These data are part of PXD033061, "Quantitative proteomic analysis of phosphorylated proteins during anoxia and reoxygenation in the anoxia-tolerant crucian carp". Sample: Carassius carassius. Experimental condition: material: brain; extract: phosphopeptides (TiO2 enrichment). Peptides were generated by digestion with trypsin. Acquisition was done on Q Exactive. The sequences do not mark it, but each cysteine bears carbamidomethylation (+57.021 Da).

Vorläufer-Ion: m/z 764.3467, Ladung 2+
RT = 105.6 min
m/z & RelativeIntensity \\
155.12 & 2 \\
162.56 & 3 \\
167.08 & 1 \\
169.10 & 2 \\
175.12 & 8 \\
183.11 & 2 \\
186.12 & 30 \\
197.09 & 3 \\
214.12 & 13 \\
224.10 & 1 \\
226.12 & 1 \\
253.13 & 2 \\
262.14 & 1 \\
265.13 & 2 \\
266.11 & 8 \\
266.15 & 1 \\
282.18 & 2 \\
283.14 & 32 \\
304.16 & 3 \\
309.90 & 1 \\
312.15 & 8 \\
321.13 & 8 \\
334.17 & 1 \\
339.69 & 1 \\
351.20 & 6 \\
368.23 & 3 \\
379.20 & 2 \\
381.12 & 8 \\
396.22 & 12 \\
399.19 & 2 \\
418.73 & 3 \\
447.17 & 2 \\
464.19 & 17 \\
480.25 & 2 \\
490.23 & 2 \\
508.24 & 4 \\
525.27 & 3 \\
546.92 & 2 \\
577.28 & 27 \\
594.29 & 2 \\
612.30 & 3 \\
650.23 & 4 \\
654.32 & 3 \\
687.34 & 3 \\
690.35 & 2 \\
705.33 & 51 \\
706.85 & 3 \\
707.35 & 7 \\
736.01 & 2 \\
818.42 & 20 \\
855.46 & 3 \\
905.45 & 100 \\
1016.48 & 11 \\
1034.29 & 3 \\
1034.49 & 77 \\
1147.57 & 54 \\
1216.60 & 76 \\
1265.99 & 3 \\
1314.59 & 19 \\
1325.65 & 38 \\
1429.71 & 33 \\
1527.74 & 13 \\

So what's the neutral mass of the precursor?
1526.679 Da, where the mass equals 2 times (m/z − 1.00728).

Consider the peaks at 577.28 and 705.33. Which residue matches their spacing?
The match is glutamine (Q): gap 128.05, residue mass 128.06.

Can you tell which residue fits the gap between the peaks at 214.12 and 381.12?
The spacing comes out at 167.00. That corresponds to serine (S) with phosphorylation, residue mass 167.00.

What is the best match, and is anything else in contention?
NVS(+79.97)LESLQLCER
Probability: 0.99
Next best: none found

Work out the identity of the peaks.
[(175.12, "y(1)"), (186.12, "a(2)"), (197.09, "b(2)-NH3"), (214.12, "b(2)"), (283.14, "b(3)-H3PO4"), (304.16, "y(2)"), (381.12, "b(3)"), (396.22, "b(4)-H3PO4"), (447.17, "y(3)-NH3"), (464.19, "y(3)"), (525.27, "b(5)-H3PO4"), (577.28, "y(4)"), (612.30, "b(6)-H3PO4"), (705.33, "y(5)"), (818.42, "y(6)"), (905.45, "y(7)"), (1016.48, "y(8)-H2O"), (1034.49, "y(8)"), (1147.57, "y(9)"), (1216.60, "y(10)-H3PO4"), (1314.59, "y(10)")]

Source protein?
Phytanoyl-CoA 2-hydroxylase interacting protein-like a isoform X1 (phyhipla, A0A6P6R6Q1, Carassius auratus), residues 23 to 34; number of other genes with the same peptide: 1.